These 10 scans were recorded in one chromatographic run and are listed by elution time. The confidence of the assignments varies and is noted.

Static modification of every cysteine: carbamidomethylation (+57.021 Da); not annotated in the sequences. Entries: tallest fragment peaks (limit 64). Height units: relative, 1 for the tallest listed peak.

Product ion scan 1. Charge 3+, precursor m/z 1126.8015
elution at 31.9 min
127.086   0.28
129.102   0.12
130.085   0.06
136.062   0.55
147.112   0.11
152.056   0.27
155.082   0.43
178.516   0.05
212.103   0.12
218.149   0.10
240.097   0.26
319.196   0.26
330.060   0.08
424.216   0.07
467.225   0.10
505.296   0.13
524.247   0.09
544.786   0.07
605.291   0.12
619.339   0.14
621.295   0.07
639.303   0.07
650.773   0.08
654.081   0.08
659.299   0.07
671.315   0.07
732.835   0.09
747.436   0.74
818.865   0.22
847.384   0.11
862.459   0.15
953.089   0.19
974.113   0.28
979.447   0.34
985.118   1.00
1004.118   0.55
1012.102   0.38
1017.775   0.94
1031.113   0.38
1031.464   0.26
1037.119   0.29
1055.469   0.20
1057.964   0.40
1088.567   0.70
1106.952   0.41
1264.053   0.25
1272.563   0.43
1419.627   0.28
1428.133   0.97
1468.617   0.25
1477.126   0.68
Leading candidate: ATGPPSQNSNIGTGRGS[Phospho]EGDCS[Phospho]PEDKNSVTAK
Posterior probability: 30%
Other candidates: ATGPPSQNS[Phospho]NIGTGRGSEGDCS[Phospho]PEDKNSVTAK [20%]; ATGPPSQNSNIGT[Phospho]GRGSEGDCS[Phospho]PEDKNSVTAK [15%]; ATGPPS[Phospho]QNSNIGTGRGSEGDCS[Phospho]PEDKNSVTAK [5%]
The fragments leave the site open.
Measured neutral mass: 3377.383 Da
Labelled peaks for the first candidate: y1 at 147.112; y2 at 218.149; y3 at 319.196; y5 at 505.296; y6 at 619.339; y7 at 747.436; y8 at 862.459; y10^2 at 544.786; b5 at 424.216; b7 at 639.303; y1-H2O at 129.102; y1-NH3 at 130.085; b2-H2O at 155.082; b3-H2O at 212.103; b7-H2O at 621.295; int PPSQN at 524.247

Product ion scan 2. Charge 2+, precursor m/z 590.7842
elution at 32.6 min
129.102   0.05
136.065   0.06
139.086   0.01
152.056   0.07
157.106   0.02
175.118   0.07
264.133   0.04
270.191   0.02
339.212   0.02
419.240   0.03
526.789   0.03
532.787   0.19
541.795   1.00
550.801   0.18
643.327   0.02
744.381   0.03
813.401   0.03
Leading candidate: RLS[Phospho]THSPFR
Posterior probability: 98%
Precursor mass error: -1.0 ppm
Intensity explained: 66%
Bond coverage: 5 of 8
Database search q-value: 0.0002
From protein: Protein 4.1 (EPB41, P11171)
Measured neutral mass: 1179.554 Da
Labelled peaks: y1 at 175.118; y3 at 419.240; y5 at 643.327; y6 at 744.381; b2 at 270.191; y1-H2O at 157.106; y7-H3PO4 at 813.401; b3-H3PO4 at 339.212; precursor-H3PO4^2 at 541.795

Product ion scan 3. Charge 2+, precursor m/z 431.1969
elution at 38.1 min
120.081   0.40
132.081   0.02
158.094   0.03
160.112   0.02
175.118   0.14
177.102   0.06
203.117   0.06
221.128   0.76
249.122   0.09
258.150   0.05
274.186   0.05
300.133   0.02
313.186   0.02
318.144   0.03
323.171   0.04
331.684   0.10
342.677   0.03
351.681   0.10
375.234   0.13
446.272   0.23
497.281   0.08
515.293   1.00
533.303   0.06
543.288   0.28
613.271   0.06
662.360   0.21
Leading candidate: TFS[Phospho]ATVR
Posterior probability: 99%
Precursor mass error: -0.1 ppm
Intensity explained: 81%
Bond coverage: 5 of 6
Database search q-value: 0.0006
From protein: Calcium-regulated heat-stable protein 1 (CARHSP1, Q9Y2V2)
Measured neutral mass: 860.379 Da
Labelled peaks: y1 at 175.118; y2 at 274.186; y3 at 375.234; y4 at 446.272; y5 at 613.271; b2 at 249.122; y1-NH3 at 158.094; y5-H3PO4 at 515.293; y5-H3PO4^2 at 258.150; y6-H3PO4 at 662.360; y6-H3PO4^2 at 331.684; b3-H3PO4 at 318.144; a2 at 221.128; immonium F at 120.081

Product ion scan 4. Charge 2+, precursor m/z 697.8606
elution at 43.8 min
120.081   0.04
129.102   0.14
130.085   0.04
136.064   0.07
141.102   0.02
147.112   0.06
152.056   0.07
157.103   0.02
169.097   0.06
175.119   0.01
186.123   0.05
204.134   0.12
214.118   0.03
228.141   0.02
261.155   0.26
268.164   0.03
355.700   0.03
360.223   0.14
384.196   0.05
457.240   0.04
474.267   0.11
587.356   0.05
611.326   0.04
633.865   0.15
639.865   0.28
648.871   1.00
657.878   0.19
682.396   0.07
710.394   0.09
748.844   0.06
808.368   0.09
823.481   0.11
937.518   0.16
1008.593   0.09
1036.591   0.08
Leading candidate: RASS[Phospho]LNVLNVGGK
Posterior probability: 65%
Other candidates: RAS[Phospho]SLNVLNVGGK [35%]
The fragments leave the site open.
Measured neutral mass: 1393.707 Da
Labelled peaks for the first candidate: y1 at 147.112; y2 at 204.134; y3 at 261.155; y4 at 360.223; y5 at 474.267; y6 at 587.356; b7 at 808.368; y1-H2O at 129.102; y1-NH3 at 130.085; y2-H2O at 186.123; y5-NH3 at 457.240; b4-H3PO4 at 384.196; b6-H3PO4 at 611.326; b7-H3PO4 at 710.394; b7-H3PO4^2 at 355.700; b8-H3PO4 at 823.481; b9-H3PO4 at 937.518; b10-H3PO4 at 1036.591; precursor-H3PO4^2 at 648.871; int NV at 214.118

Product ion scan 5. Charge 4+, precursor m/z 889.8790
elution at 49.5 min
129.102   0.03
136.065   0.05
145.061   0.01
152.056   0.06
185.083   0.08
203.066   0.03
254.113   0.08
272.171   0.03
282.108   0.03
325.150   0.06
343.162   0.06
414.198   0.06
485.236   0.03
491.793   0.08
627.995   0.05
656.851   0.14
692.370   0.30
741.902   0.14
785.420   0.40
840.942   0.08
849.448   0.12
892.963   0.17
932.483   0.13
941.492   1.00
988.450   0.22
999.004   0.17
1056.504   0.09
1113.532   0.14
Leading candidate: DSS[Phospho]GQEDETQSSNDDPSQSVASQDAQEIIRPR
Posterior probability: 35%
Other candidates: DSSGQEDETQSS[Phospho]NDDPSQSVASQDAQEIIRPR [25%]; DSSGQEDETQS[Phospho]SNDDPSQSVASQDAQEIIRPR [15%]; DSSGQEDET[Phospho]QSSNDDPSQSVASQDAQEIIRPR [10%]
The fragments leave the site open.
From protein: Mesoderm induction early response protein 1 (MIER1, Q8N108)
Measured neutral mass: 3555.487 Da
Labelled peaks for the first candidate: y2 at 272.171; y8^2 at 491.793; y11^2 at 656.851; y12^2 at 692.370; y13^2 at 741.902; y14^2 at 785.420; y15^2 at 849.448; y16^2 at 892.963; y17^2 at 941.492; y17^3 at 627.995; y18^2 at 999.004; y20^2 at 1113.532; b2 at 203.066; y15-NH3^2 at 840.942; y17-H2O^2 at 932.483

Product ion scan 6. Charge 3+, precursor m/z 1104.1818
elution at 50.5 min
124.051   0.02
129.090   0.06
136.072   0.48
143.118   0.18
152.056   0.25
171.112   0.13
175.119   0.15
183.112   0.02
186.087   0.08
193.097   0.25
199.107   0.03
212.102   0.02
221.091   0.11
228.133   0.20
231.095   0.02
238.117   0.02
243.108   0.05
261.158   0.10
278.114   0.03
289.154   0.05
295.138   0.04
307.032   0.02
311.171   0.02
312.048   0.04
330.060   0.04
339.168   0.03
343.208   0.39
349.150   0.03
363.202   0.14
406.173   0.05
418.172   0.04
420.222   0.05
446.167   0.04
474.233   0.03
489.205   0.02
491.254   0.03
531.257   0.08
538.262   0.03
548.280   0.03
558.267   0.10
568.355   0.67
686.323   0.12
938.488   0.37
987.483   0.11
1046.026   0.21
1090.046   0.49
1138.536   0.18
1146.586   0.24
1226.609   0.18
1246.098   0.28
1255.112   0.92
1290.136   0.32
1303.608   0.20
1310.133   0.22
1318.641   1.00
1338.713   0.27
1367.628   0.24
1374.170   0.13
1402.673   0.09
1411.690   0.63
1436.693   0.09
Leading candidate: GIGYGQGAGCLSTDTGEHLGLQFQQS[Phospho]PKPAR
Posterior probability: 90%
Precursor mass error: -0.1 ppm
Intensity explained: 58%
Bond coverage: 8 of 30
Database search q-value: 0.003
From protein: Cysteine and glycine-rich protein 3 (CSRP3, P50461)
Measured neutral mass: 3309.524 Da
Labelled peaks: y1 at 175.119; y3 at 343.208; y5 at 568.355; y9 at 1138.536; y12 at 1436.693; y17^2 at 987.483; b2 at 171.112; b3 at 228.133; y12-H3PO4 at 1338.713; y17-H3PO4^2 at 938.488; y20-H3PO4^2 at 1090.046; y21-H3PO4^2 at 1146.586; y22-H3PO4^2 at 1226.609; y23-H3PO4^2 at 1255.112; y27-H3PO4^2 at 1411.690; b6-H2O at 558.267; b8-H2O at 686.323; a2 at 143.118; int GQ at 186.087; int GY-CO at 193.097; int GY at 221.091; int GQG at 243.108; int GYG at 278.114; int YGQ at 349.150; int GYGQ at 406.173; int GCLS at 418.172

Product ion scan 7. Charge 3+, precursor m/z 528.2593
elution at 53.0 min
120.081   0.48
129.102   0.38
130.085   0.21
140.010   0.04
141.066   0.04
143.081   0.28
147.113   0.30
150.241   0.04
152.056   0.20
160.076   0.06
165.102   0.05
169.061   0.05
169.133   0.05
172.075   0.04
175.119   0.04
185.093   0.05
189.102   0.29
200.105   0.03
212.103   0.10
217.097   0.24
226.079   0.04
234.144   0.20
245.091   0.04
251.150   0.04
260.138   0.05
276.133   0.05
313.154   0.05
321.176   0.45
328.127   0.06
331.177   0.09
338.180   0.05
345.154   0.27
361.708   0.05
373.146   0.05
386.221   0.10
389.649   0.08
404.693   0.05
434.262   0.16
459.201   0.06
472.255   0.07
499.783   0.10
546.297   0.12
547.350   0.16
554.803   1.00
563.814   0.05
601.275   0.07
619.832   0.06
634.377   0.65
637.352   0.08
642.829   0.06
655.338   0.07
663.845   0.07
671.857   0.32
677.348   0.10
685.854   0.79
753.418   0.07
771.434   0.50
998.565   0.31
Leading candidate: AAS[Phospho]FQNLHSLLSSK
Posterior probability: 99%
Precursor mass error: +0.5 ppm
Intensity explained: 64%
Bond coverage: 11 of 13
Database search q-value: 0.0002
From protein: Uncharacterized protein KIAA1614 (KIAA1614, Q5VZ46)
Measured neutral mass: 1581.756 Da
Labelled peaks: y1 at 147.113; y2 at 234.144; y3 at 321.176; y4 at 434.262; y5 at 547.350; y6 at 634.377; y7 at 771.434; y7^2 at 386.221; y9 at 998.565; y9^2 at 499.783; y10^2 at 563.814; y11^2 at 637.352; b2 at 143.081; y1-H2O at 129.102; y1-NH3 at 130.085; y7-H2O at 753.418; y10-H2O^2 at 554.803; y12-H3PO4^2 at 671.857; b3-H3PO4 at 212.103; b6-H3PO4 at 601.275; int LH at 251.150; int FQ at 276.133; int LHS at 338.180; immonium F at 120.081

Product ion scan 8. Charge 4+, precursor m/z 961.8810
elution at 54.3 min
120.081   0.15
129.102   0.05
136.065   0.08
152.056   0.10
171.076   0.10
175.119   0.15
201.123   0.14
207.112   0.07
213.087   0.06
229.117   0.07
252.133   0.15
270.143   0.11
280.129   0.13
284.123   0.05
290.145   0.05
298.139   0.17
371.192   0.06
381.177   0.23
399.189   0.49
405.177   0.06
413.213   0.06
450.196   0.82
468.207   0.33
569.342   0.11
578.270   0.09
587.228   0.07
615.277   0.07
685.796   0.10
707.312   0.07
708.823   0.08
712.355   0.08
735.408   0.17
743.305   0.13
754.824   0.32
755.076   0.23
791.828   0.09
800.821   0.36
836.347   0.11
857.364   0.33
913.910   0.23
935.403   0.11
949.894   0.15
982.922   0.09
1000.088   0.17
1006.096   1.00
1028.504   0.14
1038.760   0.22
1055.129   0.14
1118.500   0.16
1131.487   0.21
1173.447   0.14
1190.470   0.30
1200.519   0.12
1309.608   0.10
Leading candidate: no confident match
Measured neutral mass: 3843.495 Da

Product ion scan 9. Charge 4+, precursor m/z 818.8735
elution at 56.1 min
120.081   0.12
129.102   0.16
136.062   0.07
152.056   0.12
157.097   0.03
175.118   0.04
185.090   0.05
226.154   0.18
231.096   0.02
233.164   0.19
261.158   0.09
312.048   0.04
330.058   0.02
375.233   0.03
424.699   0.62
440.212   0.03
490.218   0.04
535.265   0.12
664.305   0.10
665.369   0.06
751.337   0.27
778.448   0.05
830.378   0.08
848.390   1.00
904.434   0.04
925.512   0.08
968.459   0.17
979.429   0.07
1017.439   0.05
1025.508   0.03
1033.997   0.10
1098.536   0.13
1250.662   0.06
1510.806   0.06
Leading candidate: IFPKPNLDITEEIKEDS[Phospho]DEMPSECISR
Posterior probability: 65%
Other candidates: IFPKPNLDIT[Phospho]EEIKEDSDEMPSECISR [25%]
The fragments leave the site open.
From protein: RNA-binding region-containing protein 3 (RNPC3, Q96LT9)
Measured neutral mass: 3271.465 Da
Labelled peaks for the first candidate: y1 at 175.118; y3 at 375.233; y4 at 535.265; y5 at 664.305; y6 at 751.337; y7 at 848.390; y7^2 at 424.699; y8 at 979.429; y8^2 at 490.218; b2 at 261.158; b8 at 925.512; b13 at 1510.806; y7-H2O at 830.378; b11-H2O at 1250.662; b19-H3PO4^2 at 1098.536; a2 at 233.164; int PS-CO at 157.097; int PS at 185.090; int PK at 226.154; int TE at 231.096; int PNLD at 440.212; immonium F at 120.081

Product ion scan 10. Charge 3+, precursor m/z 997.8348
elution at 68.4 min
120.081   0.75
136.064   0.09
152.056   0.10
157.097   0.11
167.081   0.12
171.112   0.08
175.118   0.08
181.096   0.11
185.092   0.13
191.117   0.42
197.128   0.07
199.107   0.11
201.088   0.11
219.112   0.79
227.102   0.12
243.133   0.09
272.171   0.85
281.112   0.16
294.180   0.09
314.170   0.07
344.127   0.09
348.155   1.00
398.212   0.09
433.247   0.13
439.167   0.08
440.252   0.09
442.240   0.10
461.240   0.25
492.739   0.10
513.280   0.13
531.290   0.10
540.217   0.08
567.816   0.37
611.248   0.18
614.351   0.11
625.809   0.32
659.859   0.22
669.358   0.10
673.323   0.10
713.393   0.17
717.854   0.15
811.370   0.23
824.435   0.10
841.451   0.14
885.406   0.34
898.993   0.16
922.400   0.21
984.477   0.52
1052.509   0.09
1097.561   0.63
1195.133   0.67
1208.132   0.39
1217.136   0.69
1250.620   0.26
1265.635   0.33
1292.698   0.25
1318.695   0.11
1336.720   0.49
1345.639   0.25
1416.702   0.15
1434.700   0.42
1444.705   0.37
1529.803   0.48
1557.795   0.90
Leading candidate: FAELPEFRPEEVLPSPTLQSLATS[Phospho]PR
Posterior probability: 95%
Precursor mass error: +1.2 ppm
Intensity explained: 68%
Bond coverage: 14 of 25
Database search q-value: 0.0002
From protein: Protein capicua homolog (CIC, Q96RK0)
Measured neutral mass: 2990.483 Da
Labelled peaks: y1 at 175.118; y2 at 272.171; y3 at 439.167; y4 at 540.217; y5 at 611.248; y7 at 811.370; y9 at 1052.509; y11 at 1250.620; y11^2 at 625.809; y13 at 1434.700; y13^2 at 717.854; b2 at 219.112; b3 at 348.155; b4 at 461.240; b11 at 1345.639; b11^2 at 673.323; b12 at 1444.705; b13 at 1557.795; y4-H3PO4 at 442.240; y5-H3PO4 at 513.280; y7-H3PO4 at 713.393; y8-H3PO4 at 841.451; y8-NH3 at 922.400; y13-H3PO4 at 1336.720; y22-H3PO4^2 at 1217.136; a2 at 191.117; a4 at 433.247; a13 at 1529.803; int PS-CO at 157.097; int PS-H2O at 167.081; int PT-CO at 171.112; int PT-H2O at 181.096; int PS at 185.092; int PT at 199.107; int AE at 201.088; int PE at 227.102; int EL at 243.133; int AEL at 314.170; int PTLQ at 440.252; immonium F at 120.081

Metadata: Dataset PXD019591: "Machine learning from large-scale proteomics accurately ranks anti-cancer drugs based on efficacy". Sample origin: Homo sapiens. Sample conditions: material: cancer cell line. The protease used was trypsin. Analysis was carried out on Q Exactive Plus.